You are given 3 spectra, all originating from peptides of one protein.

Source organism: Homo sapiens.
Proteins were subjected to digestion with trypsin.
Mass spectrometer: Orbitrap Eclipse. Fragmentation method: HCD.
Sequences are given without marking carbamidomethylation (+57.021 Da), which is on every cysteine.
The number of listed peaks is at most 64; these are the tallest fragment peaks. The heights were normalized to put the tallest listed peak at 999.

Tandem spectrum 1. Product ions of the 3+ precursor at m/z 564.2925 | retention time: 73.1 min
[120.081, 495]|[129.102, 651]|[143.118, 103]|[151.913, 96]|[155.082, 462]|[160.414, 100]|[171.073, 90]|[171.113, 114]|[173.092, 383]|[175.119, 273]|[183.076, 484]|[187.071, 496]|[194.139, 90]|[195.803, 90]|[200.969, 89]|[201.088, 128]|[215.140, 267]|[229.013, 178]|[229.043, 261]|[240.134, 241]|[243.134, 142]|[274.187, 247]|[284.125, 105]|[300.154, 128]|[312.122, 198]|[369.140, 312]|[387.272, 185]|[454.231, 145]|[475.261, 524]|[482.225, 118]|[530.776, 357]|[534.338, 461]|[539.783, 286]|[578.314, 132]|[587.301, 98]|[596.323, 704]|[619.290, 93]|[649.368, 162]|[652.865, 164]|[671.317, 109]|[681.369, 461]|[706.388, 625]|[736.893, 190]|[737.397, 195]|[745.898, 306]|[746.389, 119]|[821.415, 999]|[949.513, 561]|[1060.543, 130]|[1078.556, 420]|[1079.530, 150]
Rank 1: EAEGLLEKDGDFLVR
Reliability: 0.99
Marked peaks: 821.415 y7 | 596.323 y10++ | 706.388 y6 | 949.513 y8 | 475.261 y8++ | 187.071 EG internal | 120.081 imm F | 183.076 b2-H2O | 534.338 y4 | 681.369 y12++ | 1078.556 y9 | 173.092 a2 | 530.776 y9-H2O++ | 369.140 b4-H2O | 745.898 y13++ | 539.783 y9++ | 175.119 y1 | 215.140 LE-CO internal | 274.187 y2 | 312.122 b3-H2O | 737.397 y13-H2O++ M+1 | 736.893 y13-H2O++ | 387.272 y3 | 652.865 y11++ | 649.368 y5 | 243.134 LE internal | 1060.543 y9-H2O | 300.154 EGL internal | 201.088 b2 | 482.225 b5-H2O | 171.113 GL internal | 143.118 GL-CO internal | 194.139 y3++

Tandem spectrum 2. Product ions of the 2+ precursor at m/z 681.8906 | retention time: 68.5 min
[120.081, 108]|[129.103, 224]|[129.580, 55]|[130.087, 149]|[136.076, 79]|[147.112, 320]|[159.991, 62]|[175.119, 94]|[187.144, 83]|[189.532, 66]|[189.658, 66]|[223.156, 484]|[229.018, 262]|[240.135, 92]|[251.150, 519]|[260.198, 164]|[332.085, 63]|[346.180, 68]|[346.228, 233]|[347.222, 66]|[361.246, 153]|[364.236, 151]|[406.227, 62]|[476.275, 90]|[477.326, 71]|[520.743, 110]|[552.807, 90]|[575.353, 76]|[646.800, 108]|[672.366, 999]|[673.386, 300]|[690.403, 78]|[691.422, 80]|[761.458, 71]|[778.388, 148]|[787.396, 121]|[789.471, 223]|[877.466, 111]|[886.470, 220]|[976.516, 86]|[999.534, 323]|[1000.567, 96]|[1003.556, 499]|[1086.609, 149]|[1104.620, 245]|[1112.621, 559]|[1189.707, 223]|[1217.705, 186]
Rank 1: HLLLVDPEGTIR
Reliability: 0.99
Marked peaks: 672.366 y6 | 1112.621 y10 | 251.150 b2 | 223.156 a2 | 999.534 y9 | 673.386 parent-NH3++ | 346.228 b3-H2O | 886.470 y8 | 364.236 b3 | 787.396 y7 | 175.119 y1 | 691.422 b6 | 477.326 b4

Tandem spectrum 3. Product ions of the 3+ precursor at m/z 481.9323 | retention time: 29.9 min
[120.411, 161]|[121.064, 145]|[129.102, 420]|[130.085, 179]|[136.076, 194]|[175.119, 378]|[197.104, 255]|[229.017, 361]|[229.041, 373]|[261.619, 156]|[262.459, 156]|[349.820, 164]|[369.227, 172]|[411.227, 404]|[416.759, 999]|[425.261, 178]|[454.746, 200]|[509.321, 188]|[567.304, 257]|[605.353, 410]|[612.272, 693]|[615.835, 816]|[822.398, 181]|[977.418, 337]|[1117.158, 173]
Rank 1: GRPGDEPLPRPPR
Reliability: 0.99
Marked peaks: 416.759 y7++ | 615.835 y11++ | 612.272 b6 | 605.353 y5-NH3 | 175.119 y1 | 567.304 y10++ | 197.104 b2-NH3 | 822.398 b8 | 369.227 y3

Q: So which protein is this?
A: SHC-transforming protein 3 (SHC3, Q92529).

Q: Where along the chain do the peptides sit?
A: GRPGDEPLPRPPR (127-139), EAEGLLEKDGDFLVR (508-522), HLLLVDPEGTIR (543-554).

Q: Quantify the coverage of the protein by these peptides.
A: 40 of its 594 residues (7%).